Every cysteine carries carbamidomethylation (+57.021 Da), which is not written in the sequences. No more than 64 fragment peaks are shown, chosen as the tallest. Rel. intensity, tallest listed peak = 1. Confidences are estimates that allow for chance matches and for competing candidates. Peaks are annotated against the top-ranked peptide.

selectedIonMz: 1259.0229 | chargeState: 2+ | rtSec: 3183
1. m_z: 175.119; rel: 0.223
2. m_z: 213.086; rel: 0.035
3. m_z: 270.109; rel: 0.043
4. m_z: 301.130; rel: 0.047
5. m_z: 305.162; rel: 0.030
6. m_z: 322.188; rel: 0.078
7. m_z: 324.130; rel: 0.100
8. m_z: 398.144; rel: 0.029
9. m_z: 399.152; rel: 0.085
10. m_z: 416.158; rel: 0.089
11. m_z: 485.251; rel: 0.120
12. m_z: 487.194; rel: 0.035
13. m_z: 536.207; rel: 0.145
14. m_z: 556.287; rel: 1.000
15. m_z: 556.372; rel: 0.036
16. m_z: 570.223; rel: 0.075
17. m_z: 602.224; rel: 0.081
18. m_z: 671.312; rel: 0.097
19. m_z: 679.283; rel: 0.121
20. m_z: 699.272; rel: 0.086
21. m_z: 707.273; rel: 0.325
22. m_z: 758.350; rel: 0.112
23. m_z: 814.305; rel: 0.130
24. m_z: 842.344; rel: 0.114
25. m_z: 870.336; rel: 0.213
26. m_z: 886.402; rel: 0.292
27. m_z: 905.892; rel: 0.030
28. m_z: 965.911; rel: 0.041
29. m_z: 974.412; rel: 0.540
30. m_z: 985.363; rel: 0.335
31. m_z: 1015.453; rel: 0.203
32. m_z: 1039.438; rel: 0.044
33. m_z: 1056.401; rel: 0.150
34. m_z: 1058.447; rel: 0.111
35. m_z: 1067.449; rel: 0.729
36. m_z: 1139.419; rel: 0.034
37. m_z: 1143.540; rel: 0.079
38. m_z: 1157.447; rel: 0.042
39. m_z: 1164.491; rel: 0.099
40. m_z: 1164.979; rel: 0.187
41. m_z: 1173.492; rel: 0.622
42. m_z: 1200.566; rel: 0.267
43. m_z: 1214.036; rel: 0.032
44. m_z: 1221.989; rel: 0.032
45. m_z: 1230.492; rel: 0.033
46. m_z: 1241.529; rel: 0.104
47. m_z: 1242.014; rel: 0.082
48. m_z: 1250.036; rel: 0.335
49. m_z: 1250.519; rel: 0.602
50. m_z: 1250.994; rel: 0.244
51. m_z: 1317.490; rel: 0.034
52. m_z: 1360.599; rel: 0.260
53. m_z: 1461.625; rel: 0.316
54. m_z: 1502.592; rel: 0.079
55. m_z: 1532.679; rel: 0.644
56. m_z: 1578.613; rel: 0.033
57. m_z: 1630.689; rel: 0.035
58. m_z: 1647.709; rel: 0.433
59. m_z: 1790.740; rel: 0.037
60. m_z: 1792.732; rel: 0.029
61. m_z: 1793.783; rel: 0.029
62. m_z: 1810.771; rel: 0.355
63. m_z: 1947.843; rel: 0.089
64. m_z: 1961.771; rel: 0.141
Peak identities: 175.12 y1, 322.19 y2, 485.25 y3, 556.29 y4, 671.31 y5, 758.35 y6, 886.40 y7, 1015.45 y8, 1143.54 y9, 1200.57 y10, 1360.60 y11, 1461.63 y12, 1532.68 y13, 1647.71 y14, 1810.77 y15, 905.89 y15++, 1947.84 y16, 974.41 y16++, 1067.45 y18++, 1173.49 y20++, 1230.49 y21++, 570.22 b6, 707.27 b7, 870.34 b8, 985.36 b9, 1056.40 b10, 1157.45 b11, 1317.49 b12, 1502.59 b14, 1961.77 b18, 305.16 y2-NH3, 1630.69 y14-NH3, 1792.73 y15-H2O, 965.91 y16-NH3++, 1058.45 y18-H2O++, 1164.49 y20-H2O++, 1164.98 y20-NH3++, 1221.99 y21-NH3++, 679.28 a7, 842.34 a8, 1250.04 precursor-H2O++, 1250.52 precursor-NH3++, 213.09 internal PD, 270.11 internal PDG, 301.13 internal HY, 324.13 internal GEH, 399.15 internal PDGE, 416.16 internal HYD, 487.19 internal GEHY, 536.21 internal PDGEH, 699.27 internal PDGEHY
Possible identities:
1) GNPDGEHYDATCGKEQSN(+0.98)AYFR | 99%
Modified residues: deamidation on N18 | Molecular formula: C105H149N31O40S | Error: +0.5 ppm | Explained intensity: 92% | Species: Nematostella vectensis | Precursor neutral mass: 2516.031 Da | Order not fixed by the main ion series: P3-D4, G5-E6

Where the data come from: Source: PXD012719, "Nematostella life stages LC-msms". Source organism: Nematostella vectensis. Protease for the digest: trypsin. Mass spectrometer: Q Exactive. Fragmentation method: HCD.